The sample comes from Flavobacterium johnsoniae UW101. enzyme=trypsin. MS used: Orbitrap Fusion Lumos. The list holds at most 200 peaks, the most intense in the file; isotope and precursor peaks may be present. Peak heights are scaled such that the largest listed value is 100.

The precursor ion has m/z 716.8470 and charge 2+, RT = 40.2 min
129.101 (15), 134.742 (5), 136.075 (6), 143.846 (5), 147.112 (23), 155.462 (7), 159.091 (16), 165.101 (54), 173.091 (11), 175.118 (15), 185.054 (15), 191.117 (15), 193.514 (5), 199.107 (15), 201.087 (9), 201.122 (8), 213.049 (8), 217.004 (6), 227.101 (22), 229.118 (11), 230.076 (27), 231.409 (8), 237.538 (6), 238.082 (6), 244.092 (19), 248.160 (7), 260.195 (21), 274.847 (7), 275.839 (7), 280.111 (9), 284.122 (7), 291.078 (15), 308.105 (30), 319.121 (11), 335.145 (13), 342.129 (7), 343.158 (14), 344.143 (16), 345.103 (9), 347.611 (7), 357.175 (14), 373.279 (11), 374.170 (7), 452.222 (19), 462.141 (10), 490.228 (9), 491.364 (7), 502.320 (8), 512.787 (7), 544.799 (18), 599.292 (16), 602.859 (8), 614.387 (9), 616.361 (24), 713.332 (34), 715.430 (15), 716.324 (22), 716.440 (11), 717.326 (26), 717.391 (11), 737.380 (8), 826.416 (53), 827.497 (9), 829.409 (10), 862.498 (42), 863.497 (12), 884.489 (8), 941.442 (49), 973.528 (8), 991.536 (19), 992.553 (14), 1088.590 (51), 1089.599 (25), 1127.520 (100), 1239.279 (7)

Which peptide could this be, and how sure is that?
DNDPEFVNEILK
Probability correct: 99%

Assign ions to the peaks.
[(147.112, "y1+"), (260.195, "y2+"), (373.279, "y3+"), (502.320, "y4+"), (616.361, "y5+"), (862.498, "y7+"), (991.536, "y8+"), (1088.590, "y9+"), (544.799, "y9++"), (230.076, "b2+"), (345.103, "b3+"), (129.101, "y1-H2O+"), (973.528, "y8-H2O+"), (213.049, "b2-NH3+"), (342.129, "int(DPE)"), (343.158, "int(VNE)"), (357.175, "int(NEI)"), (374.170, "int(PEF)"), (490.228, "int(EFVN)"), (716.324, "int(PEFVNE)"), (863.497, "y7+ iso1"), (1089.599, "y9+ iso1")]

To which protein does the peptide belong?
HPt domain-containing protein (Fjoh_4985, A5F9Y4), residues 15 to 26.

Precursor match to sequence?
The mass error is -6.1 ppm, as the calculated m/z is 716.8514.